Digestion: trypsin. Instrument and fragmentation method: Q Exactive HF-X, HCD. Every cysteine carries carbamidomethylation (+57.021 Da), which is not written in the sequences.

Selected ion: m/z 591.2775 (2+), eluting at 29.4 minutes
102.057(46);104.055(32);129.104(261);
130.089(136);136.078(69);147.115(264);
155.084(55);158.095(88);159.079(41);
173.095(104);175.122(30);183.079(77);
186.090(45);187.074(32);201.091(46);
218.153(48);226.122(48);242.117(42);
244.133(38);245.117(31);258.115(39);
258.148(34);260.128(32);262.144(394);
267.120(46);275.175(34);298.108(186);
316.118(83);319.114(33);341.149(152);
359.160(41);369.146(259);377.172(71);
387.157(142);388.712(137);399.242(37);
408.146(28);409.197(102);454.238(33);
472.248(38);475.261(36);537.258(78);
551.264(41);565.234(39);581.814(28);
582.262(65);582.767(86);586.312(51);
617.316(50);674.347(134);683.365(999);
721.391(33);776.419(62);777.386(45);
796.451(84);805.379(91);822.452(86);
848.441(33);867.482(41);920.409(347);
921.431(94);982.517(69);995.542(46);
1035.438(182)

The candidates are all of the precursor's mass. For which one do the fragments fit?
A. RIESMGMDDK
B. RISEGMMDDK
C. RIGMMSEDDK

Selected: A, RIESMGMDDK. Counting the matched b and y ions gives 9 for A, 6 for B and 6 for C.

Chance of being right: 0.99
Matched peaks: 147.12 = y1; 262.14 = y2; 377.17 = y3; 565.23 = y5; 399.24 = b3; 617.32 = b5; 805.38 = b7; 920.41 = b8; 1035.44 = b9; 129.10 = y1-H2O; 130.09 = y1-NH3; 244.13 = y2-H2O; 245.12 = y2-NH3; 359.16 = y3-H2O; 777.39 = a7; 582.77 = prec-NH3++; 102.06 = E immonium; 104.06 = M immonium